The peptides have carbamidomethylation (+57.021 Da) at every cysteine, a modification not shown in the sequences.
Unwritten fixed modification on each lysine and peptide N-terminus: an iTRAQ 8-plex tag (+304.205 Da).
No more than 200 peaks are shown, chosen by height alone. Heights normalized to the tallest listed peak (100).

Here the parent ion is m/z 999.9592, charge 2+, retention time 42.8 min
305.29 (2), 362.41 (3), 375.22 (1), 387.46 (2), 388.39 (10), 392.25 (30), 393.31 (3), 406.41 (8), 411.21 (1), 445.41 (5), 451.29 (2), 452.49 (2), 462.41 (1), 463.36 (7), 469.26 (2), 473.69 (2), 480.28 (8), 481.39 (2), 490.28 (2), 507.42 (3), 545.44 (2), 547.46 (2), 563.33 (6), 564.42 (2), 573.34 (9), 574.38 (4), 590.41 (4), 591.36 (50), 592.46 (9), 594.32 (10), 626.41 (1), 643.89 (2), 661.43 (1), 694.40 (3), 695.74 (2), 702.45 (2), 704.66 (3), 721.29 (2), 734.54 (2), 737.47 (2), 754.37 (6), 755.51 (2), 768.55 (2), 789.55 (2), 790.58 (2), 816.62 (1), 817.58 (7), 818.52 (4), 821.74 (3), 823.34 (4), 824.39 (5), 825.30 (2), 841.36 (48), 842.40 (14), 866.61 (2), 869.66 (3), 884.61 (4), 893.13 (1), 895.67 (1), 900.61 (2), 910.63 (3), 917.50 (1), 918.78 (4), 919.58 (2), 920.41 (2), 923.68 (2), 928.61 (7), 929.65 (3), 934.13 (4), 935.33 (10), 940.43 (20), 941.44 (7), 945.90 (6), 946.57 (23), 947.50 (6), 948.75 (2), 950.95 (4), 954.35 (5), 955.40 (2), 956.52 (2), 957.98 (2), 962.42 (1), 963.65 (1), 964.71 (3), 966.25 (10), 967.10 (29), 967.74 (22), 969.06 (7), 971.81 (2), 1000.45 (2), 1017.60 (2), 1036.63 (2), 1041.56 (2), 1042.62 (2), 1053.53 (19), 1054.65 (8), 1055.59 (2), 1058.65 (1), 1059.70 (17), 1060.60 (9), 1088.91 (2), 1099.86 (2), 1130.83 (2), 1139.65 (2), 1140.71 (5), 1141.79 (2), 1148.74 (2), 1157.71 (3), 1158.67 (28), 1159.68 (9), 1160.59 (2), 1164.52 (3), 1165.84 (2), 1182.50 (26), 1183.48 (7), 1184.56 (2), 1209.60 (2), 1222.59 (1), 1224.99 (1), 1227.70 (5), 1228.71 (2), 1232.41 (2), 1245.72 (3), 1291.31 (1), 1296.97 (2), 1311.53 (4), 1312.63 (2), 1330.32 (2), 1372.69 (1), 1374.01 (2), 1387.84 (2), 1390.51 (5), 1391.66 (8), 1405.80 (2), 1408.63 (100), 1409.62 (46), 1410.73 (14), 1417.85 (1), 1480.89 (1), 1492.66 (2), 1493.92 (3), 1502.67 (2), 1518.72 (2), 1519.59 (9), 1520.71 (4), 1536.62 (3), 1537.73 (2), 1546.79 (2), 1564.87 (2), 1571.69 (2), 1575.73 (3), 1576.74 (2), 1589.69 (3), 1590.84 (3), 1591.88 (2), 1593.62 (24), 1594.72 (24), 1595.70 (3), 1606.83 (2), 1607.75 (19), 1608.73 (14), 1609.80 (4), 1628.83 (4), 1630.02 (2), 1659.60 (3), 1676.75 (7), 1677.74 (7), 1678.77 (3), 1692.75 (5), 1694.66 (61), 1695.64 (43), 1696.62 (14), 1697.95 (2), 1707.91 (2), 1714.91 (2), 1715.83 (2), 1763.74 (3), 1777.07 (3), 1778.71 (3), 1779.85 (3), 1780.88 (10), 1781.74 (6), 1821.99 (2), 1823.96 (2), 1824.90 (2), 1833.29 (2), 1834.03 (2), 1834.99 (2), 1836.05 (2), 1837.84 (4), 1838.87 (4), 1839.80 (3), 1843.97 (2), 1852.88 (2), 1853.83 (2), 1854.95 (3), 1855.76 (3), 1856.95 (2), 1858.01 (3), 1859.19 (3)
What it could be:
1) TGQPEELVSCSDCGR | 0.99
Formula: C72[13C]7H131N24[15N]O31S2
Monoisotopic mass: 1997.9089 Da
Precursor error: -2.5 ppm
Share of listed intensity explained: 56%
Cleavages seen: 12 of 14
Protein match: Double PHD fingers 2 (Dpf2, A0ABK0LDI8)
Residues: 300-314
Measured neutral mass: 1997.904 Da
Residues the ladder does not order: S11-D12, C13-G14
Labelled peaks: 392.25 (y3) | 594.32 (y5) | 754.37 (y6) | 841.36 (y7) | 940.43 (y8) | 1053.53 (y9) | 1182.50 (y10) | 1311.53 (y11) | 1408.63 (y12) | 1536.62 (y13) | 1593.62 (y14) | 406.41 (b1) | 463.36 (b2) | 591.36 (b3) | 817.58 (b5) | 946.57 (b6) | 1059.70 (b7) | 1158.67 (b8) | 1245.72 (b9) | 1607.75 (b12) | 1824.90 (b14) | 823.34 (y7-H2O) | 824.39 (y7-NH3) | 1164.52 (y10-H2O) | 1391.66 (y12-NH3) | 1518.72 (y13-H2O) | 1519.59 (y13-NH3) | 1575.73 (y14-H2O) | 445.41 (b2-H2O) | 573.34 (b3-H2O) | 928.61 (b6-H2O) | 1042.62 (b7-NH3) | 1140.71 (b8-H2O) | 1227.70 (b9-H2O) | 1387.84 (b10-H2O) | 563.33 (a3) | 789.55 (a5) | 393.31 (y3 isotope) | 592.46 (b3 isotope) | 755.51 (y6 isotope) | 818.52 (b5 isotope) | 825.30 (y7-NH3 isotope) | 842.40 (y7 isotope) | 941.44 (y8 isotope) | 947.50 (b6 isotope) | 1054.65 (y9 isotope) | 1060.60 (b7 isotope) | 1159.68 (b8 isotope) | 1183.48 (y10 isotope) | 1312.63 (y11 isotope) | 1409.62 (y12 isotope) | 1520.71 (y13-NH3 isotope) | 1537.73 (y13 isotope) | 1594.72 (y14 isotope) | 1608.73 (b12 isotope)

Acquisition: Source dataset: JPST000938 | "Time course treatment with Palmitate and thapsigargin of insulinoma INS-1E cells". Derived from Rattus rattus. Conditions of this sample: material: INS-1E insulinoma cells; strain: INS-1E. The protein sample was treated with trypsin for digestion. MS2 spectra: CID, acquired on LTQ Orbitrap Velos. Fragment tolerance: 0.5 m/z.